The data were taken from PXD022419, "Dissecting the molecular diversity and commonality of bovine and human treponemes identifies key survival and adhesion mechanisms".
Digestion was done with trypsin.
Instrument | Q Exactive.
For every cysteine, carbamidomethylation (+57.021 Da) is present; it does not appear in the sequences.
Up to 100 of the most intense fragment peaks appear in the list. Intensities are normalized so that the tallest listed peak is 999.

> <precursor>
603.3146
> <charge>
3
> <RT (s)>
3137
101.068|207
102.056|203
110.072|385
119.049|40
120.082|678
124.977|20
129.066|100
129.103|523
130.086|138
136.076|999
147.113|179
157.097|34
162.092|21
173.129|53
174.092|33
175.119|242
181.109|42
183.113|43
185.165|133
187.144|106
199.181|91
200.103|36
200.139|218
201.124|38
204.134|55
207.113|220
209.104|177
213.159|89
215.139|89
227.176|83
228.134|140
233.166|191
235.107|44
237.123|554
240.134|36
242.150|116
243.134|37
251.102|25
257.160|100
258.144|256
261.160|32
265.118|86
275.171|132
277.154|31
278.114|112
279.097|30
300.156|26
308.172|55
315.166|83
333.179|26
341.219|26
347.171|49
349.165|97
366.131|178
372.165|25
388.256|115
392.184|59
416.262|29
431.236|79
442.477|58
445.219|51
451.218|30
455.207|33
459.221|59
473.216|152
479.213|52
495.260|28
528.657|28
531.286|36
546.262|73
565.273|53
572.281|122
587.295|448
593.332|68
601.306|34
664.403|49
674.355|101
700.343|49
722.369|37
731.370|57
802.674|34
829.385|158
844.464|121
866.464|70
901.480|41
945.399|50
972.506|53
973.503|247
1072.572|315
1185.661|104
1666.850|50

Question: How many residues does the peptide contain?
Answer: A total of 15 residues.

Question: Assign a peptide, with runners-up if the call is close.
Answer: TYAHVQELSDYLIQK
Reliability: 0.99
Other contenders: none

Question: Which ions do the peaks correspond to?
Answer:
imm(E) 102.056
imm(H) 110.072
y1-H2O 129.103
y1-NH3 130.086
imm(Y) 136.076
y1 147.113
a2 237.123
y2-H2O 257.160
y2-NH3 258.144
b2 265.118
y2 275.171
internal-AHV 308.172
internal-SDY 366.131
internal-YAH 372.165
y3 388.256
internal-DYL 392.184
a4 445.219
b4-H2O 455.207
b4 473.216
internal-LSDY 479.213
b5 572.281
y5 664.403
b6 700.343
b7 829.385
y7 866.464
Apparently also in the isolation window: SFAGLEADIGAR/2 at m/z 603.81, with y1 175.119, b2 235.107, y4 416.262, y5 531.286, y7 731.370, y9 901.480, y10 972.506